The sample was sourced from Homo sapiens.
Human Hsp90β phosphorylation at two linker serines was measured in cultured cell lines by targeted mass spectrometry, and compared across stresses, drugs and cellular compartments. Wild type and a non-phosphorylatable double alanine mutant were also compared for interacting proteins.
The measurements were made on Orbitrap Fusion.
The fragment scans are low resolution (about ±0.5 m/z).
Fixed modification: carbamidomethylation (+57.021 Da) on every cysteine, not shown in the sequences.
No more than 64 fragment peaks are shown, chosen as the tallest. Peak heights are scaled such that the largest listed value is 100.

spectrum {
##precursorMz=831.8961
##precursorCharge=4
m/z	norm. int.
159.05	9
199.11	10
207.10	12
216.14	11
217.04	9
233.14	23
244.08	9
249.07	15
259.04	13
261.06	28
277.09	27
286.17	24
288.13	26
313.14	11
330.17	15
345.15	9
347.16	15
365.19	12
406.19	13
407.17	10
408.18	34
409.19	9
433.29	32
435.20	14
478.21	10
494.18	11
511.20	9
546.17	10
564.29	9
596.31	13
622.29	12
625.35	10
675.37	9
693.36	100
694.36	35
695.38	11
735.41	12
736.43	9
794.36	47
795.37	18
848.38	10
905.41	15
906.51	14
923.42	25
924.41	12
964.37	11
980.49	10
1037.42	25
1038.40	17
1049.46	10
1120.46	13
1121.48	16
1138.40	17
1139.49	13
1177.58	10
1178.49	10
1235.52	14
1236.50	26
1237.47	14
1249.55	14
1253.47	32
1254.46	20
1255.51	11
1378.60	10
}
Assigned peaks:
159.05	b2
286.17	y2
288.13	b3-H2O
347.16	y5++
433.29	y3
435.20	b4
546.17	b5-H2O
564.29	b5
596.31	y4
675.37	y5-H2O
693.36	y5
694.36	y5 13C
794.36	y6
795.37	y6 13C
905.41	y7-H2O
923.42	y7
924.41	y7 13C
964.37	b9
1037.42	y8
1038.40	y8 13C
1049.46	a10
1120.46	y9-H2O
1121.48	y9-NH3
1138.40	y9
1139.49	y9 13C
1235.52	y10-H2O
1253.47	y10
1254.46	y10 13C
Match: ASFEEASNQLINHIEQFLDTNETPYFMK(+8.01) - 0.99
Modifications: a heavy SILAC label on K28
Calculated monoisotopic mass: 3323.5536 Da
Error: +0.5 ppm
Matched intensity: 55%
Bond coverage: 13 of 27
Organism: Homo sapiens
Order taken from the database: A1-S2, F3-E4, A6-Q9, L10-L18, M27-K28